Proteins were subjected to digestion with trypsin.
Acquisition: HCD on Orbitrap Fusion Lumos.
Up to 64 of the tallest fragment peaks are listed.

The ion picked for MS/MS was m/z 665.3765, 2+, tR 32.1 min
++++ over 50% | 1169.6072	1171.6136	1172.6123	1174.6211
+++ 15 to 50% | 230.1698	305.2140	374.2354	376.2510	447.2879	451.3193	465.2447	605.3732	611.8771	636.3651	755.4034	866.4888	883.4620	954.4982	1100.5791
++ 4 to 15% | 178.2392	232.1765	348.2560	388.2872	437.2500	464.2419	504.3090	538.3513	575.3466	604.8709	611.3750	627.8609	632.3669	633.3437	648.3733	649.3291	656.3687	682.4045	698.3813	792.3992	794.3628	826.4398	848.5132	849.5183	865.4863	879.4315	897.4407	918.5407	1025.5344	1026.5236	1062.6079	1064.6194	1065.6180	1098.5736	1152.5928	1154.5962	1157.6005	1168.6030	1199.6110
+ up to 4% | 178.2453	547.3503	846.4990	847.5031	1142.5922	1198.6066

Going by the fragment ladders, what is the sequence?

The precursor sits at m/z 665.3765 with charge 2+, so the neutral mass is 1328.738 Da.

y ladder from the C-terminus, baseline water + proton = 19.018:
y1 451.3193: +432.3015 = K(+304.21)
y2 538.3513: +87.0320 = S
y3 698.3813: +160.0300 = C(+57.02)
y4 755.4034: +57.0221 = G
y5 826.4398: +71.0364 = A
y6 883.4620: +57.0222 = G
y7 954.4982: +71.0362 = A
The gap from the last y ion to the whole peptide (MH+) is 375.25, which corresponds to A with the terminal +304.21

In the b series, reading runs from the N-terminus and begins at a proton (1.007):
b1 376.2510: +375.2437 = A with the terminal +304.21
b2 447.2879: +71.0369 = A
b3 504.3090: +57.0211 = G
b4 575.3466: +71.0376 = A
b5 632.3669: +57.0203 = G
b6 792.3992: +160.0323 = C(+57.02)
b7 879.4315: +87.0323 = S
Subtract the last b ion from the whole peptide (MH+, less water): 432.30 = K(+304.21)

We match the spectrum to [TMTpro]-AAGAGC[Carbamidomethyl]SK[TMTpro], calculated mass 1328.737 Da.

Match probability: 99%
Peak labels: 305.21 tag ion, 348.26 a1, 376.25 b1, 447.29 b2, 451.32 y1, 504.31 b3, 538.35 y2, 547.35 a4, 575.35 b4, 632.37 b5, 656.37 parent-H2O^2, 698.38 y3, 755.40 y4, 792.40 b6, 826.44 y5, 879.43 b7, 883.46 y6, 954.50 y7